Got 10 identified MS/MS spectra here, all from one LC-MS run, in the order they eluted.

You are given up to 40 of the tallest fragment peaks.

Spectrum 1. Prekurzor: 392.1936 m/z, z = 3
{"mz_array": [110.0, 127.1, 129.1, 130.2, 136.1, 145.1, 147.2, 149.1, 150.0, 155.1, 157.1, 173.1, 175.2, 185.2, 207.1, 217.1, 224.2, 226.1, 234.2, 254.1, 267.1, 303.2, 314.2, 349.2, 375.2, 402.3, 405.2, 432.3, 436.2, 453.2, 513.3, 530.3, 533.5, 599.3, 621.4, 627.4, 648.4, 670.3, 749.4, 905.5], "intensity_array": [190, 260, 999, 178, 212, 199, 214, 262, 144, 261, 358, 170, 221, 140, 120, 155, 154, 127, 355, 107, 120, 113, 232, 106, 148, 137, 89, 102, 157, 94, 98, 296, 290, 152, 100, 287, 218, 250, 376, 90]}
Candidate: DGPGVTDTERK, probability 99%
Mods: none
Calculated mass: 1173.5626 Da
Error: -3.1 ppm
Explained intensity: 45%
Measured neutral mass: 1173.559 Da
Explained peaks: 129.1 is y1-H2O; 145.1 is a2; 147.2 is y1; 155.1 is b2-H2O; 173.1 is b2; 217.1 is y5(3+) or y3(2+); 303.2 is y2; 375.2 is y6(2+); 432.3 is y3; 453.2 is y8(2+); 530.3 is y10(2+); 533.5 is y4; 648.4 is y5; 749.4 is y6; 905.5 is y8

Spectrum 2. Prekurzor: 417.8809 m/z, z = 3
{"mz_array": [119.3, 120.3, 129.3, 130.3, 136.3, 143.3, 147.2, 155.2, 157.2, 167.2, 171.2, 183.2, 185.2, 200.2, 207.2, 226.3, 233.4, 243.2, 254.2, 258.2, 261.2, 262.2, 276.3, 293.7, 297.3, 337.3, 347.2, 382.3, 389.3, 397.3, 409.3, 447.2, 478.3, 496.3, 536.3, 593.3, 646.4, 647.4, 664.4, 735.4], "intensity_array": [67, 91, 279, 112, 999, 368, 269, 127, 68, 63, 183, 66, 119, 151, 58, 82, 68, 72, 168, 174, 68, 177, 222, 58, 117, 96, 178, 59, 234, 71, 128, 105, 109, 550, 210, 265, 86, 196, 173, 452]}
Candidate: GGKPGVYPSFDK, probability 99%
Mods: none
Calculated mass: 1250.6295 Da
Error: -6.9 ppm
Explained intensity: 40%
Measured neutral mass: 1250.621 Da
Explained peaks: 136.3 is imm. Y; 147.2 is y1; 226.3 is b3-NH3; 243.2 is b3; 262.2 is y2; 297.3 is y5(2+); 397.3 is b5; 409.3 is y3; 478.3 is y4-H2O or b6-H2O; 496.3 is y4 or b6; 593.3 is y5

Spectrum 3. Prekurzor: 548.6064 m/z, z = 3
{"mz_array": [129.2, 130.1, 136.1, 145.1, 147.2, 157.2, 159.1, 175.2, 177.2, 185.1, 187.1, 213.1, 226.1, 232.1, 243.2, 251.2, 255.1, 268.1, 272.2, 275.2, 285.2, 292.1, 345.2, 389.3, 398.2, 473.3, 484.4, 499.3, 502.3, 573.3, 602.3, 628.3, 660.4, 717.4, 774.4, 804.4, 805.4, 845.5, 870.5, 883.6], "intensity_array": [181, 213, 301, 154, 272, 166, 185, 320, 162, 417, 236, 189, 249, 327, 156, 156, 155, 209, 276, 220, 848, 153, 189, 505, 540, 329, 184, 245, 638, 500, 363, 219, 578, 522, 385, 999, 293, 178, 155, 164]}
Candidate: FHITENQNSAINGAK, probability 99%
Mods: none
Calculated mass: 1642.8063 Da
Error: -5.4 ppm
Explained intensity: 44%
Measured neutral mass: 1642.797 Da
Explained peaks: 130.1 is y1-NH3; 147.2 is y1; 275.2 is y3; 285.2 is b2; 389.3 is y4; 398.2 is b3; 484.4 is y5-H2O or b8-NH3(2+); 499.3 is b4; 502.3 is y5; 573.3 is y6 or y11(2+); 628.3 is b5 or b11(2+); 660.4 is y7; 774.4 is y8; 870.5 is b7

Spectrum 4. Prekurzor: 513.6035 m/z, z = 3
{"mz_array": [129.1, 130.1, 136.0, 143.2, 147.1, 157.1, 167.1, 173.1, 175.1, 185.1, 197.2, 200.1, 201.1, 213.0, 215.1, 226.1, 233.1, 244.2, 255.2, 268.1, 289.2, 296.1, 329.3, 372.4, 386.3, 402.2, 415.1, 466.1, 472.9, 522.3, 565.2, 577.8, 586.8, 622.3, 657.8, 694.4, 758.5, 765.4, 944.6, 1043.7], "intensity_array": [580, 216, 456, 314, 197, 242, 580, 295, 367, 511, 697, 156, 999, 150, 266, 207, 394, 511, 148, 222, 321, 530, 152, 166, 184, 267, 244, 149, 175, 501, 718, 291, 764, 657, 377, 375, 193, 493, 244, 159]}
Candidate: (-17.03)-QLAAEVDAEKEKPK, probability 99%
Mods: cyclisation to pyroglutamate on the N-terminus
Calculated mass: 1537.7988 Da
Error: -6.6 ppm
Explained intensity: 45%
Measured neutral mass: 1537.789 Da
Explained peaks: 129.1 is y1-H2O; 147.1 is y1; 197.2 is a2; 226.1 is y2-H2O; 244.2 is y2; 268.1 is a3; 296.1 is b3; 372.4 is y3; 472.9 is y8(2+); 522.3 is y9(2+); 577.8 is y10-H2O(2+); 586.8 is y10(2+); 622.3 is y11(2+); 657.8 is y12(2+); 758.5 is y6; 944.6 is y8; 1043.7 is y9

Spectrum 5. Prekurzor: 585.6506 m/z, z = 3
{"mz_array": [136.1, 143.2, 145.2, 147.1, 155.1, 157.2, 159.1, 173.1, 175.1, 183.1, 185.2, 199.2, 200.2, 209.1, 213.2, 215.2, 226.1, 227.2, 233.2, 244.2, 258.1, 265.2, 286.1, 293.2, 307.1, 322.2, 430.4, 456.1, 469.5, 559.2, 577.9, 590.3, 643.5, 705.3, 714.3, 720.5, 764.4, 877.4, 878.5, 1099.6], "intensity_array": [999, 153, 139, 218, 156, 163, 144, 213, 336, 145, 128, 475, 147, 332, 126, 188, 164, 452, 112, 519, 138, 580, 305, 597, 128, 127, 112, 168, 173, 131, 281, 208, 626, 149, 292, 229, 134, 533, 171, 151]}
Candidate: (+42.01)-TTAGDLGAMAQVKPKPK, probability 90%
Mods: acetylation on the N-terminus
Calculated mass: 1753.9397 Da
Error: -5.5 ppm
Explained intensity: 19%
Measured neutral mass: 1753.930 Da
Explained peaks: 147.1 is y1; 226.1 is y2-H2O; 227.2 is b2-H2O or y2-NH3; 244.2 is y2; 469.5 is y4; 577.9 is y11(2+); 720.5 is y14(2+)

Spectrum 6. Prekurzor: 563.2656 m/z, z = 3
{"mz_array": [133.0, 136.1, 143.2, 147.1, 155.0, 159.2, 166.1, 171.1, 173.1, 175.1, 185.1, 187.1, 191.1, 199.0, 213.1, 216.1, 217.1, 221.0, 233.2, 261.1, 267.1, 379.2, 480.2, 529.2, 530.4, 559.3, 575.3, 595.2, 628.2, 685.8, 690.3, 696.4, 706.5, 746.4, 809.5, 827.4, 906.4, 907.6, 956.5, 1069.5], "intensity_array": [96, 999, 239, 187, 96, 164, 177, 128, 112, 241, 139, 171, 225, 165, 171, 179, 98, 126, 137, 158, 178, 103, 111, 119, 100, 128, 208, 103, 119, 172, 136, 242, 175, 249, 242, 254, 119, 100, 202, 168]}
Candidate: YGPDSVIEHDEASLR, probability 99%
Mods: none
Calculated mass: 1686.7849 Da
Error: -5.9 ppm
Explained intensity: 36%
Measured neutral mass: 1686.775 Da
Explained peaks: 136.1 is imm. Y; 175.1 is y1; 221.0 is b2; 575.3 is y5; 628.2 is y11(2+); 685.8 is y12(2+); 690.3 is y6; 827.4 is y7; 956.5 is y8; 1069.5 is y9

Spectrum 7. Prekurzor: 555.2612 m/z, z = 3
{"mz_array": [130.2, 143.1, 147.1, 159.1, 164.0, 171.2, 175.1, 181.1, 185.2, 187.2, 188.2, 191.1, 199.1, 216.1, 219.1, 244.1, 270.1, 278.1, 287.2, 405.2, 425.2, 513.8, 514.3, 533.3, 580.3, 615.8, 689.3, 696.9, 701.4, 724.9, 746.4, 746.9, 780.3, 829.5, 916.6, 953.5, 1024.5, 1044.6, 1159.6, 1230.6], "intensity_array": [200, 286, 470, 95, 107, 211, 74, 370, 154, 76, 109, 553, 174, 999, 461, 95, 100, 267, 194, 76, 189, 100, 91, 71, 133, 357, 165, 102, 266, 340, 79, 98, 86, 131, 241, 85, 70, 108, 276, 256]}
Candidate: SQAFADQSKFEFMK, probability 99%
Mods: none
Calculated mass: 1662.7712 Da
Error: -5.7 ppm
Explained intensity: 59%
Measured neutral mass: 1662.762 Da
Explained peaks: 147.1 is y1; 188.2 is a2; 199.1 is b2-NH3; 216.1 is b2; 270.1 is b3-NH3; 278.1 is y2; 287.2 is b3; 425.2 is y3; 513.8 is y8-H2O(2+); 580.3 is y9(2+); 615.8 is y10(2+); 689.3 is y11(2+); 701.4 is y5; 724.9 is y12(2+); 829.5 is y6; 916.6 is y7; 1044.6 is y8; 1159.6 is y9; 1230.6 is y10

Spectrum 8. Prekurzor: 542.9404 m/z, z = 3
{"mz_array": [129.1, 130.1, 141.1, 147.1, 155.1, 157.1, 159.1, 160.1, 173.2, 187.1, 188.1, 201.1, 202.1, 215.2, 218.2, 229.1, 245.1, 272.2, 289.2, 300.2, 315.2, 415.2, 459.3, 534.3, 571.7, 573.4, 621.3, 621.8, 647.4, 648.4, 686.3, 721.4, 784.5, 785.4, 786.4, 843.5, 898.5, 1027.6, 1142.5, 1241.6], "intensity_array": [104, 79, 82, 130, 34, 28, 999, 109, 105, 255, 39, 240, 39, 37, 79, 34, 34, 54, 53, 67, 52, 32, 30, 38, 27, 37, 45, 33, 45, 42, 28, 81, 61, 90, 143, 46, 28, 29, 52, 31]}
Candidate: SVAEVDELHNMLAAK, probability 99%
Mods: none
Calculated mass: 1625.8083 Da
Error: -5.5 ppm
Explained intensity: 61%
Measured neutral mass: 1625.799 Da
Explained peaks: 129.1 is y1-H2O; 147.1 is y1; 159.1 is a2; 187.1 is b2; 201.1 is y2-NH3; 218.2 is y2; 272.2 is y3-NH3; 289.2 is y3; 573.4 is a6; 647.4 is y6; 721.4 is y13(2+); 784.5 is y7; 843.5 is b8

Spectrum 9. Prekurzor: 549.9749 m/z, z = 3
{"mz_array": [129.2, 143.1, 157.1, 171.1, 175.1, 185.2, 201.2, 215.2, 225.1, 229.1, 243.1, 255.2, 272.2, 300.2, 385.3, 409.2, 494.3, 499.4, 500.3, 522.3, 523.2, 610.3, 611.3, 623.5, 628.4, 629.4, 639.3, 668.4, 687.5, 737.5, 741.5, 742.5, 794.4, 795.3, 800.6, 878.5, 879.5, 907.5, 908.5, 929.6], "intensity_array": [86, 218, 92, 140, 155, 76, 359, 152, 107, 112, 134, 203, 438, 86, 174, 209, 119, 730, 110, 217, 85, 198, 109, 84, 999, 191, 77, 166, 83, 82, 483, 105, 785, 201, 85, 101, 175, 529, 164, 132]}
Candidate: ALSHITGGGLLENLPR, probability 99%
Mods: none
Calculated mass: 1646.9104 Da
Error: -4.6 ppm
Explained intensity: 73%
Measured neutral mass: 1646.903 Da
Explained peaks: 157.1 is a2 or y1-H2O; 175.1 is y1; 185.2 is b2; 255.2 is y2-NH3 or b3-NH3; 272.2 is y2 or b3; 385.3 is y3; 409.2 is b4; 494.3 is a5; 499.4 is y4; 500.3 is y4 M+1; 522.3 is b5; 523.2 is b5 M+1; 610.3 is y5-H2O; 623.5 is b6 or b13-H2O(2+); 628.4 is y5; 629.4 is y5 M+1; 737.5 is b8 or b15(2+); 741.5 is y6; 742.5 is y6 M+1; 794.4 is b9; 795.3 is b9 M+1; 907.5 is b10; 908.5 is b10 M+1

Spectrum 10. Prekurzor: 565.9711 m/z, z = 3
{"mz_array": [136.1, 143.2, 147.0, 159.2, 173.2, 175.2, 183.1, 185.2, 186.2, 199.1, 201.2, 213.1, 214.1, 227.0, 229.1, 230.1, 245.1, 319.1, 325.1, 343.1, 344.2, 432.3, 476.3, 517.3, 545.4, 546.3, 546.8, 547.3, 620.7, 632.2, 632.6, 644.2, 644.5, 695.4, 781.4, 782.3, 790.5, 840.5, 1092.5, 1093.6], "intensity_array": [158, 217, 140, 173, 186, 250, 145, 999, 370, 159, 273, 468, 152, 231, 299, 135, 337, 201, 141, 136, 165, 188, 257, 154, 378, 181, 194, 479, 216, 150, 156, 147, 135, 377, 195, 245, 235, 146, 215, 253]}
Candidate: IVEDFPDVHVLLGSR, probability 99%
Mods: none
Calculated mass: 1694.8992 Da
Error: -4.5 ppm
Explained intensity: 44%
Measured neutral mass: 1694.891 Da
Explained peaks: 175.2 is y1; 185.2 is a2; 213.1 is b2; 245.1 is y2-NH3; 319.1 is y3; 432.3 is y4; 545.4 is y5; 546.3 is y5 M+1; 547.3 is y10(2+); 620.7 is y11(2+); 644.2 is y6; 781.4 is y7; 1092.5 is y10

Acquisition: The sample is from Prymnesium parvum. Sample conditions: strain: 12B1; material: lyophilized cell pellet; extract: tryptic peptides (urea/SDS lysate). Proteolysis was carried out with trypsin. Peptides were fragmented with HCD and the spectra were recorded on Orbitrap Fusion. MS2 resolution: low (0.5 m/z tolerance).